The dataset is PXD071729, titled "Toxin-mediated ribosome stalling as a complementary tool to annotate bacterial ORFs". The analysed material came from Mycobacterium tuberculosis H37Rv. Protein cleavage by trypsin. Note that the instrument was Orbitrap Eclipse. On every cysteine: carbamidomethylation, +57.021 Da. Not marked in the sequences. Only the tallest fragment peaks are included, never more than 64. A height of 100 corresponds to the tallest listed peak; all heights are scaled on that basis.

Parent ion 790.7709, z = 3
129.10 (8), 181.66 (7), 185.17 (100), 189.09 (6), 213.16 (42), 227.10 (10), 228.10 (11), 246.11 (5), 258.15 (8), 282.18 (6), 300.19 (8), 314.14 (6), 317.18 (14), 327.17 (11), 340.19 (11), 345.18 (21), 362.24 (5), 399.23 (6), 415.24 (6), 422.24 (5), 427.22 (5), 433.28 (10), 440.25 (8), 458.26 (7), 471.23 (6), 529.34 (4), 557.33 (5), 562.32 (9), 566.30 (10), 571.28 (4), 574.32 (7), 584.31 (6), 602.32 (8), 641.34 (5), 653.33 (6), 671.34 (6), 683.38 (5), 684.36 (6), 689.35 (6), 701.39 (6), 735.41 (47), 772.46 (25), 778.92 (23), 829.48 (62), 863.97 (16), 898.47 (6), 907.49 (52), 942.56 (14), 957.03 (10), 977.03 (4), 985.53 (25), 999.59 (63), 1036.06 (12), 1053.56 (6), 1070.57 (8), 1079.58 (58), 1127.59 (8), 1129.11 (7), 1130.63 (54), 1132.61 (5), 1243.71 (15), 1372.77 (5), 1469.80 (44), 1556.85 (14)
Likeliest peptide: IVSTGVSGLSPEIMGLGPIEASKK
Estimated probability: 99%
Modifications: none
Theoretical neutral mass: 2369.2876 Da
Precursor error: +1.4 ppm
Matched intensity: 88%
From protein: Probable beta-ketoacyl CoA thiolase FadA3 (fadA3, O53422)
Species: Mycobacterium tuberculosis
Observed mass: 2369.291 Da
Fragment annotation:
- 129.10: y1-H2O
- 185.17: a2
- 189.09: internal ST
- 213.16: b2
- 227.10: internal PE
- 228.10: internal STG-H2O
- 246.11: internal STG
- 258.15: internal TGV
- 282.18: b3-H2O
- 300.19: b3
- 314.14: internal SPE
- 340.19: internal PEI
- 345.18: internal VSTG
- 362.24: y3
- 415.24: y8 2+
- 427.22: internal LSPE
- 433.28: y4
- 440.25: b5-H2O
- 458.26: b5
- 471.23: internal PEIM
- 529.34: a6
- 557.33: b6
- 562.32: y5
- 641.34: internal PEIMGL
- 683.38: b8-H2O
- 701.39: b8
- 735.41: y14 2+
- 772.46: y7
- 778.92: y15 2+
- 829.48: y8
- 863.97: y17 2+
- 907.49: y18 2+
- 942.56: y9
- 957.03: y19 2+
- 977.03: y20-NH3 2+
- 985.53: y20 2+
- 999.59: y10
- 1036.06: y21 2+
- 1070.57: y22-H2O 2+
- 1079.58: y22 2+
- 1127.59: b12
- 1129.11: y23 2+
- 1130.63: y11
- 1243.71: y12
- 1372.77: y13
- 1469.80: y14
- 1556.85: y15